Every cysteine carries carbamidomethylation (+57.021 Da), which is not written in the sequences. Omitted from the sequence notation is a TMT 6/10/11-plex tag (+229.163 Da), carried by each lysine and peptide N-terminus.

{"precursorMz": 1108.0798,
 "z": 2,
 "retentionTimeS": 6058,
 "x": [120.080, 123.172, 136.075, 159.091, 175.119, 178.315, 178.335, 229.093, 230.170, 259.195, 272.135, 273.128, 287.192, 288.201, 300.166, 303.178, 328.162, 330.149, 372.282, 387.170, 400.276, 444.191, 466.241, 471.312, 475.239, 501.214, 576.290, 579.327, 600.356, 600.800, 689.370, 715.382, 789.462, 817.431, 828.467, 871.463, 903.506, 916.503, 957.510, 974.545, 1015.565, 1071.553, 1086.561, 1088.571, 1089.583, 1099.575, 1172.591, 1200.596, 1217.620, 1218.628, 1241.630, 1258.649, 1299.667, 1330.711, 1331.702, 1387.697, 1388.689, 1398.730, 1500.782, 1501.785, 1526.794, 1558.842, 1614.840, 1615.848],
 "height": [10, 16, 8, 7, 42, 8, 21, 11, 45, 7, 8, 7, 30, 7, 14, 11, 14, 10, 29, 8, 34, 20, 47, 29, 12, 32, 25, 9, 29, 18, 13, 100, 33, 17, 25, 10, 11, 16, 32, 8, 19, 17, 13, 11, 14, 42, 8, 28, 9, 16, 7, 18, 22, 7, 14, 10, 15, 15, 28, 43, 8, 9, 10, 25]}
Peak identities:
* 159.091 = Imm-W
* 175.119 = y1
* 230.170 = tag ion
* 259.195 = a1
* 272.135 = y2-NH3
* 287.192 = b1
* 372.282 = a2
* 400.276 = b2
* 471.312 = b3
* 475.239 = y3
* 576.290 = y4
* 600.356 = b4
* 689.370 = y5
* 715.382 = b5
* 817.431 = y6
* 828.467 = b6
* 916.503 = y7
* 957.510 = b7
* 1015.565 = y8
* 1071.553 = b8
* 1099.575 = precursor-NH3^2
* 1200.596 = b9
* 1241.630 = y10-NH3
* 1258.649 = y10
* 1299.667 = b10
* 1387.697 = y11
* 1388.689 = y11 iso1
* 1398.730 = b11
* 1500.782 = y12
* 1501.785 = y12 iso1
* 1526.794 = b12
Top candidate: GLAEDIENEVVQITWNR, 99%
Share of listed intensity explained: 62%; Backbone bonds with an ion: 15 of 16; Protein: 116 kDa U5 small nuclear ribonucleoprotein component (EFTUD2, Q15029); Protein's organism: Homo sapiens; Neutral mass: 2214.145 Da; Residues whose order the peaks leave open: W15-N16

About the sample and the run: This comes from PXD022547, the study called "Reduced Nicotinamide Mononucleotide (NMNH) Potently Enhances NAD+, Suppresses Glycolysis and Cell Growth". Origin (species): Homo sapiens. Recorded for this sample: material: cultured cells. The enzyme used for digestion was trypsin. The measurements used Orbitrap Fusion Lumos as the mass spectrometer and HCD for fragmentation.